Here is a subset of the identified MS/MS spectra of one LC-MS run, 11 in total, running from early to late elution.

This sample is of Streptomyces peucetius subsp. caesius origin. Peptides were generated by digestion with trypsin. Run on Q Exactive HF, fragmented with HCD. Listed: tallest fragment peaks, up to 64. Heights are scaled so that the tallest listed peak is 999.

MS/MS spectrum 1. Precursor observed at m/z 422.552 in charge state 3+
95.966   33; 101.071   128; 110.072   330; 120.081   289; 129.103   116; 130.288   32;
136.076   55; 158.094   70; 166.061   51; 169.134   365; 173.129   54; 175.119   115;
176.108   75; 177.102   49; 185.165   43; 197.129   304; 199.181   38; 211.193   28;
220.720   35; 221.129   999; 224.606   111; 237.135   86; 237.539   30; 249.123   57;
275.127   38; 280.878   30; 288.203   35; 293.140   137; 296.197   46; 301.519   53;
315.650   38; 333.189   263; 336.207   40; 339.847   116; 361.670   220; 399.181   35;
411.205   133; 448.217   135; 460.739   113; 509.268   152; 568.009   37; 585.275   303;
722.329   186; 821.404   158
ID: TFPVVHHDGTR [0.99]
Molecular formula: C56H84N18O16
Stretches of unproven order: T1-F2, G9-T10
Fragment annotation:
| m/z | ion |
|---|---|
| 110.07 | Imm-H |
| 120.08 | Imm-F |
| 158.09 | y1-NH3 |
| 169.13 | internal PV-CO |
| 175.12 | y1 |
| 197.13 | internal PV |
| 221.13 | a2 |
| 237.14 | internal VH |
| 249.12 | b2 |
| 275.13 | internal HH |
| 293.14 | y5++ |
| 296.20 | internal PVV |
| 333.19 | y3 |
| 339.85 | y9+++ |
| 361.67 | y6++ |
| 411.21 | y7++ |
| 448.22 | y4 |
| 460.74 | y8++ |
| 509.27 | y9++ |
| 585.28 | y5 |
| 722.33 | y6 |
| 821.40 | y7 |

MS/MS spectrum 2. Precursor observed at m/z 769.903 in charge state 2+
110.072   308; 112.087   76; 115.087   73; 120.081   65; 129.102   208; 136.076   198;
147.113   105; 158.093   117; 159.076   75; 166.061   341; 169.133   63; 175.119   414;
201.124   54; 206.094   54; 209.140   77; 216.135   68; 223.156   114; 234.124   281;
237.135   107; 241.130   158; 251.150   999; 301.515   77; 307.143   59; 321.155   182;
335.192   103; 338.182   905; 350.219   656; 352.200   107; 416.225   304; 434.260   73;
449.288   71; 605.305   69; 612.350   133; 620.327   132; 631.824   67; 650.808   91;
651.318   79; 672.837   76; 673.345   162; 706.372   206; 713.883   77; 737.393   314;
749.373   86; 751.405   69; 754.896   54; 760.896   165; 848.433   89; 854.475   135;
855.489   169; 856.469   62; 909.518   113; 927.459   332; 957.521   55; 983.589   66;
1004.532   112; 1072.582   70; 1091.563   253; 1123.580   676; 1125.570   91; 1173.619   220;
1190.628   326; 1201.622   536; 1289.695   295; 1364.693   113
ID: SATRPVPLSYEYR [0.99]
Molecular formula: C69H107N19O21
Protein match: DUF3516 domain-containing protein (OGH68_04570, A0ABY6I1G1)
Position in protein: 220-232
Stretches of unproven order: S1-A2, T3-R4, P5-V6, P7-S9
Fragment annotation:
| m/z | ion |
|---|---|
| 112.09 | Imm-R-NH3 |
| 136.08 | Imm-Y |
| 158.09 | y1-NH3 |
| 159.08 | b2 |
| 175.12 | y1 |
| 321.16 | y2-NH3 |
| 338.18 | y2 |
| 416.23 | b4 |
| 612.35 | b6 |
| 631.82 | y10-NH3++ |
| 760.90 | parent-H2O++ |
| 909.52 | b9 |
| 927.46 | y7 |
| 1072.58 | b10 |
| 1123.58 | y9 |
| 1201.62 | b11 |
| 1364.69 | b12 |
Likely interfering peptide: IHVVSGVVEGEVSTK/2 at m/z 770.42, with y1 147.11, b2 251.15, y3 335.19, b3 350.22, y4 434.26, b4 449.29, y6 620.33, y7 749.37, y8 848.43, y10 1004.53, y11 1091.56, y12 1190.63, y13 1289.70

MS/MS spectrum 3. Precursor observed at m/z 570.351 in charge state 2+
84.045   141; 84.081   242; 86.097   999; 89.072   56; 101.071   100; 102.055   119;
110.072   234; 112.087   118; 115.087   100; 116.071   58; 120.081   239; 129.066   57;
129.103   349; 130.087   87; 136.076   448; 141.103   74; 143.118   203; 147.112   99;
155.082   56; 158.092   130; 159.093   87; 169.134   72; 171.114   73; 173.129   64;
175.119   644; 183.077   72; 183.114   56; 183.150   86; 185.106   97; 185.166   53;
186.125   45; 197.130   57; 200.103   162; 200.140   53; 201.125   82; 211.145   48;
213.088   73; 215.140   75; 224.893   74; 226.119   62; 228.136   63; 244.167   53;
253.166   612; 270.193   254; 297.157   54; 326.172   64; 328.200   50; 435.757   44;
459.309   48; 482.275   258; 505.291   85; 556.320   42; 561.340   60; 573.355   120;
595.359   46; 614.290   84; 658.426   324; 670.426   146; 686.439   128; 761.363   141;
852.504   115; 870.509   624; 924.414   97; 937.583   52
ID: IRPDLVTGLR [0.99]
Molecular formula: C50H90N16O14
Stretches of unproven order: I1-R2, P3-D4, V6-G8
Fragment annotation:
| m/z | ion |
|---|---|
| 86.10 | Imm-L/I |
| 112.09 | Imm-R-NH3 |
| 143.12 | internal GL-CO |
| 158.09 | y1-NH3 |
| 171.11 | internal GL |
| 173.13 | internal VT-CO |
| 175.12 | y1 |
| 183.11 | internal VT-H2O |
| 201.13 | internal VT |
| 213.09 | internal PD |
| 253.17 | b2-NH3 |
| 270.19 | b2 |
| 326.17 | internal PDL |
| 328.20 | y3-NH3 |
| 435.76 | y8++ |
| 482.28 | b4 |
| 505.29 | y9-NH3++ |
| 561.34 | parent-H2O++ |
| 595.36 | b5 |
| 658.43 | y6 |
| 852.50 | b8 |
| 870.51 | y8 |

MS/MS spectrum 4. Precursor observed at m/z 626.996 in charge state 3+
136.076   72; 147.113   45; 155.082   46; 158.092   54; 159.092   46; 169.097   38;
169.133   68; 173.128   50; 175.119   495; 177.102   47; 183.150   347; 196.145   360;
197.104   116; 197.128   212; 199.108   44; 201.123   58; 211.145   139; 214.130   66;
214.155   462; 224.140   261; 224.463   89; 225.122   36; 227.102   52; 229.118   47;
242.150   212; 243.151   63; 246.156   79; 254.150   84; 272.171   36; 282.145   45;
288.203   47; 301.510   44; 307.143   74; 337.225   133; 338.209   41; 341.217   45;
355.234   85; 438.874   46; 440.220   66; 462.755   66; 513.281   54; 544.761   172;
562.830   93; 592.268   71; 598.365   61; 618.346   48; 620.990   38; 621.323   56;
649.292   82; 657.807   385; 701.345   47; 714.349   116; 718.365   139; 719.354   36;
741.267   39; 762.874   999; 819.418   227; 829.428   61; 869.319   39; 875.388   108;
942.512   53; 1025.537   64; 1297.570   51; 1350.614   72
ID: QILPLPEGRPGESSGADR [0.90]
Molecular formula: C79H131N25O28
Stretches of unproven order: Q1-I2, P6-E7, G8-R9, P10-E12, S13-D17
Fragment annotation:
| m/z | ion |
|---|---|
| 155.08 | internal PG |
| 158.09 | y1-NH3 |
| 175.12 | y1 |
| 183.15 | internal LP-CO |
| 199.11 | internal PE-CO |
| 211.15 | internal LP |
| 214.13 | internal GR |
| 214.16 | a2 |
| 224.14 | b2-H2O |
| 225.12 | b2-NH3 |
| 227.10 | internal PE |
| 242.15 | b2 |
| 337.23 | b3-H2O |
| 338.21 | b3-NH3 |
| 355.23 | b3 |
| 544.76 | y11++ |
| 592.27 | y6 |
| 620.99 | parent-H2O+++ |
| 621.32 | parent-NH3+++ |
| 649.29 | y13-NH3++ |
| 657.81 | y13++ |
| 714.35 | y14++ |
| 762.87 | y15++ |
| 819.42 | y16++ |
| 875.39 | y9 |
| 1297.57 | y13-NH3 |

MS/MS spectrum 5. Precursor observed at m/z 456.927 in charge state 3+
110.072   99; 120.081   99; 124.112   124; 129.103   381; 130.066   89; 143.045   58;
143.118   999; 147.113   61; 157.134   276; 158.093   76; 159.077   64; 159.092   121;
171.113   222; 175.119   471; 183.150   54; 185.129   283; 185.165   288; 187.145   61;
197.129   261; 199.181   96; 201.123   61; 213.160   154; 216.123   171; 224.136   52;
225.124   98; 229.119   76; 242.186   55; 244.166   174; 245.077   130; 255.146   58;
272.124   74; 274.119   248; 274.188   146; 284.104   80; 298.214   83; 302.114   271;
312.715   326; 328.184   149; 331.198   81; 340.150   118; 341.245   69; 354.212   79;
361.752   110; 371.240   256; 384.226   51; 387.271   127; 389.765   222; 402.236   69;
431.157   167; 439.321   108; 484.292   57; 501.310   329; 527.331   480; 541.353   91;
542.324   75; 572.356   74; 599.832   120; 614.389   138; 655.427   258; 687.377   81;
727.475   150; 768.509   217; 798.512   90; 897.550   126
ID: AVDWELKGVPVR [0.99]
Molecular formula: C63H101N17O17
Protein match: Proline--tRNA ligase (proS, A0ABY6ICD6)
Position in protein: 333-344
Stretches of unproven order: A1-V2, G8-V9
Fragment annotation:
| m/z | ion |
|---|---|
| 143.12 | a2 |
| 158.09 | y1-NH3 |
| 159.09 | Imm-W |
| 171.11 | b2 |
| 175.12 | y1 |
| 274.19 | y2 |
| 354.21 | y3-NH3 |
| 371.24 | y3 |
| 431.16 | internal DWE |
| 527.33 | y5 |
| 542.32 | y9++ |
| 599.83 | y10++ |
| 655.43 | y6 |
| 768.51 | y7 |
| 897.55 | y8 |

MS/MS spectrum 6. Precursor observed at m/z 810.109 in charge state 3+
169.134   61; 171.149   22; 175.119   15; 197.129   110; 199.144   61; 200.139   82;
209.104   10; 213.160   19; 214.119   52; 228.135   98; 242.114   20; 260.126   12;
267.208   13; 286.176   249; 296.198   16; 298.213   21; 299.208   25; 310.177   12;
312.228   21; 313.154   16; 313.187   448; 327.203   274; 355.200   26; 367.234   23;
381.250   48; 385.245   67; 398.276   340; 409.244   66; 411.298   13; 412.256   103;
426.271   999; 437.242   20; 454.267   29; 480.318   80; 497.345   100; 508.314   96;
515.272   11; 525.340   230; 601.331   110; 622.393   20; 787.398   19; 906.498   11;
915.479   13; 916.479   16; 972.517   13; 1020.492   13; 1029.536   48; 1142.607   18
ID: SATASAKGELLGSLLGGKADPVTER [0.90]
Molecular formula: C103H178N30O37
Stretches of unproven order: S1-T3, A4-K7, G8-L10, L11-L14, A19-D20, P21-E24
Fragment annotation:
| m/z | ion |
|---|---|
| 175.12 | y1 |
| 242.11 | b3-H2O |
| 260.13 | b3 |
| 313.15 | b4-H2O |
| 515.27 | y10++ |
| 601.33 | y5 |
| 787.40 | y7 |
| 906.50 | y18++ |
| 915.48 | y8 |
| 916.48 | b10 |
| 972.52 | y9 |
| 1029.54 | y10 |
| 1142.61 | y11 |

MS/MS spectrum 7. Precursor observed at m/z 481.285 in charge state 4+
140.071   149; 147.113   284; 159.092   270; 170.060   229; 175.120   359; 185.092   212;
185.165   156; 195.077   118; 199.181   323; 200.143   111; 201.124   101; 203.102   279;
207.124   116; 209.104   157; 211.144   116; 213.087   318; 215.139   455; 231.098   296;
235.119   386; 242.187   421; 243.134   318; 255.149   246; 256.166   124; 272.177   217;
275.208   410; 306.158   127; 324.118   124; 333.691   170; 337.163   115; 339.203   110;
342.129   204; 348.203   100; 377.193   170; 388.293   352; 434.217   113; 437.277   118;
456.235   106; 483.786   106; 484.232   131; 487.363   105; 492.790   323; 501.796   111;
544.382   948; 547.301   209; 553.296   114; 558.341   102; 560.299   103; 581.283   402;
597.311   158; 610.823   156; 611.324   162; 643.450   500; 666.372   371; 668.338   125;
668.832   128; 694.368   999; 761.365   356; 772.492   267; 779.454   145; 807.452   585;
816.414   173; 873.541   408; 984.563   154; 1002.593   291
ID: LPHAAGFLIETEVGVLKK [0.99]
Molecular formula: C90H148N22O24
Stretches of unproven order: L1-P2, A4-G6
Fragment annotation:
| m/z | ion |
|---|---|
| 147.11 | y1 |
| 203.10 | internal ET-CO |
| 207.12 | internal PH-CO |
| 209.10 | internal HA |
| 211.14 | b2 |
| 213.09 | internal ET-H2O |
| 215.14 | internal IE-CO |
| 231.10 | internal ET |
| 235.12 | internal PH |
| 242.19 | internal LK |
| 243.13 | internal IE |
| 256.17 | internal VGV |
| 275.21 | y2 |
| 306.16 | internal PHA |
| 337.16 | internal HAAG |
| 348.20 | b3 |
| 377.19 | internal PHAA |
| 388.29 | y3 |
| 434.22 | internal PHAAG |
| 437.28 | y8++ |
| 487.36 | y4 |
| 492.79 | y9-H2O++ |
| 501.80 | y9++ |
| 544.38 | y5 |
| 547.30 | b6 |
| 558.34 | y10++ |
| 581.28 | internal PHAAGF |
| 643.45 | y6 |
| 666.37 | a7 |
| 694.37 | b7 |
| 772.49 | y7 |
| 779.45 | y15-NH3++ |
| 807.45 | b8 |
| 873.54 | y8 |
| 1002.59 | y9 |

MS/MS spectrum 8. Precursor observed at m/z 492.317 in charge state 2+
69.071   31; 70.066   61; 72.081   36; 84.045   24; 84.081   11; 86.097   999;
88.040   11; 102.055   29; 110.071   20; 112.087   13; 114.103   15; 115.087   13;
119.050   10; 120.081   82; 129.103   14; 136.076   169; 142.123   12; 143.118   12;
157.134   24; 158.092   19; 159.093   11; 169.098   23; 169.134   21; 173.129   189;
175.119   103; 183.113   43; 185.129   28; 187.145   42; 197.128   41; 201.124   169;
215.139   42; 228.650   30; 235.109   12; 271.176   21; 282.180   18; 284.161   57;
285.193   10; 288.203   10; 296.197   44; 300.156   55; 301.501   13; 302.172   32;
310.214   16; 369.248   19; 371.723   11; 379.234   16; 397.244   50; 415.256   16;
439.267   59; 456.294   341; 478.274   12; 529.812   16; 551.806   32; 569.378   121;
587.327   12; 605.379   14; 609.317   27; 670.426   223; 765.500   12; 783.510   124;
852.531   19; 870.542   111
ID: ISLTLPAIR [0.99]
Molecular formula: C45H82N12O12
Protein match: 6-phosphogluconolactonase (pgl, A0ABY6I3N1)
Position in protein: 190-198
Stretches of unproven order: P6-A7
Fragment annotation:
| m/z | ion |
|---|---|
| 70.07 | Imm-P |
| 86.10 | Imm-L/I |
| 112.09 | Imm-R-NH3 |
| 157.13 | internal AI-CO |
| 158.09 | y1-NH3 |
| 169.10 | internal PA |
| 173.13 | a2 |
| 175.12 | y1 |
| 183.11 | b2-H2O |
| 185.13 | internal AI |
| 187.15 | internal LT-CO |
| 197.13 | internal LT-H2O |
| 201.12 | b2 |
| 215.14 | internal LT |
| 228.65 | y4++ |
| 271.18 | y2-NH3 |
| 282.18 | internal LPA |
| 284.16 | internal SLT-H2O |
| 285.19 | y5++ |
| 288.20 | y2 |
| 296.20 | b3-H2O |
| 302.17 | internal SLT |
| 397.24 | b4-H2O |
| 415.26 | b4 |
| 439.27 | y4-NH3 |
| 456.29 | y4 |
| 569.38 | y5 |
| 670.43 | y6 |
| 765.50 | y7-H2O |
| 783.51 | y7 |
| 852.53 | y8-H2O |
| 870.54 | y8 |

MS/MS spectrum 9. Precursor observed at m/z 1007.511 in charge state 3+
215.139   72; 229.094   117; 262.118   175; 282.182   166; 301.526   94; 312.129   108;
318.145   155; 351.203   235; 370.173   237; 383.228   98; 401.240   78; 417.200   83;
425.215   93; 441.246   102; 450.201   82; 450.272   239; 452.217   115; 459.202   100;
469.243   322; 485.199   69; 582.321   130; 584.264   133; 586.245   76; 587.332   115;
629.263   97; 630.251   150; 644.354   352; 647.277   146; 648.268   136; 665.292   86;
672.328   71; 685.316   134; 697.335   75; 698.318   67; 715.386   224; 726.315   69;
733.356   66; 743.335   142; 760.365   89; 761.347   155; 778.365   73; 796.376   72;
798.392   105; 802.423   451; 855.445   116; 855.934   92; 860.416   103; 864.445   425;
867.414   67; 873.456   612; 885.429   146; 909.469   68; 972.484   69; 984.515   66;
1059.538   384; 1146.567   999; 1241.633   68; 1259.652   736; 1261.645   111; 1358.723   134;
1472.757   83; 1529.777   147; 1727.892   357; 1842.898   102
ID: STFNNTIVSITDPTGNVISWASAGHVGFK [0.99]
Molecular formula: C135H206N36O43
Protein match: Small ribosomal subunit protein uS11 (rpsK, A0ABY6ICE3)
Position in protein: 30-58
Stretches of unproven order: S1-N4, N5-T6, V8-I10, P13-T14, G27-K29
Fragment annotation:
| m/z | ion |
|---|---|
| 215.14 | internal TI |
| 229.09 | internal NN |
| 262.12 | internal FN |
| 318.15 | b3-H2O |
| 351.20 | y3 |
| 370.17 | internal PTGN |
| 401.24 | internal TIVS |
| 417.20 | internal SITD |
| 450.20 | b4 |
| 450.27 | y4 |
| 469.24 | internal PTGNV |
| 582.32 | internal PTGNVI |
| 587.33 | y5 |
| 644.35 | y6 |
| 647.28 | b6-H2O |
| 648.27 | b6-NH3 |
| 665.29 | b6 |
| 715.39 | y7 |
| 760.37 | b7-H2O |
| 761.35 | b7-NH3 |
| 778.37 | b7 |
| 802.42 | y8 |
| 855.45 | y9-H2O |
| 855.93 | y17-NH3++ |
| 860.42 | b8-NH3 |
| 864.45 | y17++ |
| 873.46 | y9 |
| 972.48 | y19++ |
| 1059.54 | y10 |
| 1146.57 | y11 |
| 1241.63 | y12-H2O |
| 1259.65 | y12 |
| 1358.72 | y13 |
| 1472.76 | y14 |
| 1529.78 | y15 |
| 1727.89 | y17 |
| 1842.90 | y18 |

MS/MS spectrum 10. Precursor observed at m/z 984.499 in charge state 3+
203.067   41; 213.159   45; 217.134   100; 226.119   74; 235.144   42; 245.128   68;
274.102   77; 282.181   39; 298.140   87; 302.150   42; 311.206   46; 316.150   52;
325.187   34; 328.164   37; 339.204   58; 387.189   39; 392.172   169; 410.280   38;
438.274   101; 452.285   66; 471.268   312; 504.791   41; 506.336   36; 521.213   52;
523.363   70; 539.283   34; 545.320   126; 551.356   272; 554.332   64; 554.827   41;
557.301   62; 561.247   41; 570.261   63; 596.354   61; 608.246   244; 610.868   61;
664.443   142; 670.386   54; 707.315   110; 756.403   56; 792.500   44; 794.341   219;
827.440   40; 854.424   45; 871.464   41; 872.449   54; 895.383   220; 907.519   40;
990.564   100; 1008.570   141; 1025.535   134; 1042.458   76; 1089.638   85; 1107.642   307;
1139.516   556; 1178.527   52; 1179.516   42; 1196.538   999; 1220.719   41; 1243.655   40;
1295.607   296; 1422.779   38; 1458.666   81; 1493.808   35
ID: IVGPAIIGADTVISDAYVGPFTSVSEGC(+57.02)R [0.99]
Molecular formula: C130H207N33O43S
Stretches of unproven order: I1-V2, G3-A5, G8-A9, S14-D15, G27-R29
Fragment annotation:
| m/z | ion |
|---|---|
| 203.07 | internal SD |
| 213.16 | b2 |
| 217.13 | internal PF-CO |
| 226.12 | internal GPA |
| 245.13 | internal PF |
| 274.10 | internal SDA |
| 282.18 | internal PAI |
| 298.14 | internal DTV-H2O |
| 302.15 | internal GPF |
| 316.15 | internal DTV |
| 325.19 | internal VGPA |
| 339.20 | internal GPAI |
| 387.19 | internal ADTV |
| 392.17 | y3 |
| 438.27 | b5 |
| 452.29 | internal PAIIG |
| 521.21 | y4 |
| 523.36 | a6 |
| 551.36 | b6 |
| 570.26 | y10++ |
| 608.25 | y5 |
| 664.44 | b7 |
| 707.32 | y6 |
| 792.50 | b9 |
| 794.34 | y7 |
| 895.38 | y8 |
| 907.52 | b10 |
| 990.56 | b11-H2O |
| 1008.57 | b11 |
| 1042.46 | y9 |
| 1089.64 | b12-H2O |
| 1107.64 | b12 |
| 1139.52 | y10 |
| 1178.53 | y11-H2O |
| 1179.52 | y11-NH3 |
| 1196.54 | y11 |
| 1220.72 | b13 |
| 1295.61 | y12 |
| 1422.78 | b15 |
| 1458.67 | y13 |
| 1493.81 | b16 |

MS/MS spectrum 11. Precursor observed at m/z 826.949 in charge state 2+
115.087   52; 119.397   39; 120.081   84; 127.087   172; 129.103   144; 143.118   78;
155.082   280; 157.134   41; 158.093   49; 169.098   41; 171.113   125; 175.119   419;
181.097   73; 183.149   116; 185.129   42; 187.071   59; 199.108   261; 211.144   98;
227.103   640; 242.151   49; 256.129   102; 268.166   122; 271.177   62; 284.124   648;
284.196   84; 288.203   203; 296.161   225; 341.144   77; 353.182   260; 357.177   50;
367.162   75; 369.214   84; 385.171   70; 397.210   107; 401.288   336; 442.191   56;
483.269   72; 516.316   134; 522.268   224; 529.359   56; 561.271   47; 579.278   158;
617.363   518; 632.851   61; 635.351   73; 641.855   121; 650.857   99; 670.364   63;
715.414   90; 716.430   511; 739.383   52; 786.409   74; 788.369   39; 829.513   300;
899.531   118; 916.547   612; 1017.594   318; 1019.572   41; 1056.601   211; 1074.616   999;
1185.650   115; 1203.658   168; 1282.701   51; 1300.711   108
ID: (-17.03)-QALGPEGTSLVTDILR [0.99]
Molecular formula: C72H121N19O25
Stretches of unproven order: Q1-L3
Fragment annotation:
| m/z | ion |
|---|---|
| 143.12 | internal LG-CO |
| 155.08 | a2 |
| 157.13 | internal AL-CO |
| 158.09 | y1-NH3 |
| 171.11 | internal LG |
| 175.12 | y1 |
| 185.13 | internal AL |
| 187.07 | internal EG |
| 199.11 | internal PE-CO |
| 227.10 | internal PE |
| 242.15 | internal ALG |
| 268.17 | a3 |
| 271.18 | y2-NH3 |
| 284.12 | internal GPE |
| 288.20 | y2 |
| 296.16 | b3 |
| 341.14 | internal GPEG |
| 353.18 | b4 |
| 385.17 | internal PEGT |
| 397.21 | internal LGPE |
| 401.29 | y3 |
| 516.32 | y4 |
| 561.27 | b6-H2O |
| 579.28 | b6 |
| 617.36 | y5 |
| 641.86 | y12-H2O++ |
| 650.86 | y12++ |
| 670.36 | y13-H2O++ |
| 716.43 | y6 |
| 829.51 | y7 |
| 916.55 | y8 |
| 1017.59 | y9 |
| 1056.60 | y10-H2O |
| 1074.62 | y10 |
| 1185.65 | y11-H2O |
| 1203.66 | y11 |
| 1282.70 | y12-H2O |
| 1300.71 | y12 |